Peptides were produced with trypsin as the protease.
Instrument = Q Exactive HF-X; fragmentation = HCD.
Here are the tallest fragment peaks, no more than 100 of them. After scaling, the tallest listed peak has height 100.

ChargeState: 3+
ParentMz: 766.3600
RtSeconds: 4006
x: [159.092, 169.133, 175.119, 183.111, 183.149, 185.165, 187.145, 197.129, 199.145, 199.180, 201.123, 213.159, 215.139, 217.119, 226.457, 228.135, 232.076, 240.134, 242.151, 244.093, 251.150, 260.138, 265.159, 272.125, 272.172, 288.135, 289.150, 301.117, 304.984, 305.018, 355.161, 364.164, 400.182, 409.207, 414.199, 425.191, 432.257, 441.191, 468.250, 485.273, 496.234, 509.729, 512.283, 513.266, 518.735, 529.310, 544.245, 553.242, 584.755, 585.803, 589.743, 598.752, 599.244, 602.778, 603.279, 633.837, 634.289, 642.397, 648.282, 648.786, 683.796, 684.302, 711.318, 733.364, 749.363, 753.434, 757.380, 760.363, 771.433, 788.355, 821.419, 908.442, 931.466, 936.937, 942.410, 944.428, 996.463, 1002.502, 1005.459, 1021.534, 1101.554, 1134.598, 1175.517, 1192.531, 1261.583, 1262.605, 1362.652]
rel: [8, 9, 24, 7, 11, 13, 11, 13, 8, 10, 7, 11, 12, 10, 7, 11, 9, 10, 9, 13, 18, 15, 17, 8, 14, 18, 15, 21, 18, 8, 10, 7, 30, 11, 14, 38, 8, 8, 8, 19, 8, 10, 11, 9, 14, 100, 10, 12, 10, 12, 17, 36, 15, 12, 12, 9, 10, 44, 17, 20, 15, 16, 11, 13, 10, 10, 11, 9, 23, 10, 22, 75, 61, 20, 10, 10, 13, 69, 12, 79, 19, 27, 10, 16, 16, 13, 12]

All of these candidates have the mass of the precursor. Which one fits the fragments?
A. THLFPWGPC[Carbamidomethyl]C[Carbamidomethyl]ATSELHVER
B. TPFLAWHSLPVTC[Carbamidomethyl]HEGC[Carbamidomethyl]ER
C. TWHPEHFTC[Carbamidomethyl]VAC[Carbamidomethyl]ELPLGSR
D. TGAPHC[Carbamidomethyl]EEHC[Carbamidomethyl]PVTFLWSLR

C; TWHPEHFTC[Carbamidomethyl]VAC[Carbamidomethyl]ELPLGSR.

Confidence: high
Peaks accounted for: 159.092: immonium W, 175.119: y1, 232.076: int AC[Carbamidomethyl], 260.138: a2, 265.159: y5 2+, 288.135: b2, 364.164: int HPE, 425.191: b3, 432.257: y4, 509.729: b8-H2O 2+, 512.283: y5-NH3, 518.735: b8 2+, 529.310: y5, 589.743: b9-H2O 2+, 598.752: b9 2+, 642.397: y6, 648.282: b10 2+, 648.786: b10 2+ isotope, 683.796: b11 2+, 684.302: b11 2+ isotope, 753.434: y7-H2O, 760.363: parent-H2O 3+, 771.433: y7, 788.355: b6, 931.466: y8, 936.937: y16 2+, 996.463: y17-H2O 2+, 1002.502: y9, 1005.459: y17 2+, 1101.554: y10, 1261.583: y11, 1362.652: y12